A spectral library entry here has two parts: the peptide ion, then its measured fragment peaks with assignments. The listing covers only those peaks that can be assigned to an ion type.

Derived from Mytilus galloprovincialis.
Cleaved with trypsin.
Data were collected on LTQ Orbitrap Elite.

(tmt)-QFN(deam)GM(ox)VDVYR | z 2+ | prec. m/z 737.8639
136.075	351	Imm-Y
175.119	641	y1
230.170	999	intact tag
320.124	55	int(FN(deam)G)
321.155	326	y2-NH3
330.233	253	a1
338.182	91	y2
358.228	389	b1
420.223	51	y3-NH3
437.250	642	y3
477.302	134	a2
505.297	126	b2
552.275	91	y4
592.327	165	a3
620.323	402	b3
651.346	90	y5
677.344	278	b4
760.381	200	b5-CH4SO
791.404	586	y7-CH4SO
859.445	57	b6-CH4SO
906.430	130	b6-NH3
974.475	441	b7-CH4SO
1053.498	180	y9-CH4SO
Est. probability: 99%

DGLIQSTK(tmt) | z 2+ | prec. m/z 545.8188
101.070	58	Imm-Q
145.061	53	a2
173.056	206	b2
188.103	20	int(QS-CO)
198.088	32	int(QS-H2O)
214.156	15	int(IQ-CO)
216.098	35	int(QS)
230.170	465	intact tag
242.150	55	int(IQ)
258.145	193	a3
268.130	13	b3-H2O
286.140	437	b3
376.276	513	y1
399.225	17	b4
459.311	30	y2-H2O
477.324	430	y2
564.356	999	y3
674.404	208	y4-H2O
675.388	364	y4-NH3
692.414	644	y4
805.499	106	y5
Est. probability: 99%

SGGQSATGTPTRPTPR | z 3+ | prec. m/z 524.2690
101.071	220	Imm-Q
115.050	140	int(GG)
117.066	218	a2
145.061	648	b2
159.077	360	int(SA)
175.120	202	y1
186.088	244	int(GQ)
202.083	301	b3
242.113	125	int(SAT-H2O)
255.146	260	y2-NH3
260.125	188	int(SAT)
272.173	214	y2
330.142	140	b4
470.273	288	y4
491.777	142	y9^2
542.302	206	y10^2
577.822	89	y11^2
609.347	91	y5-NH3
710.395	239	y6-NH3
807.451	999	y7-NH3
965.514	276	y9-NH3
1066.568	181	y10-NH3
1241.664	479	y12
Est. probability: 99%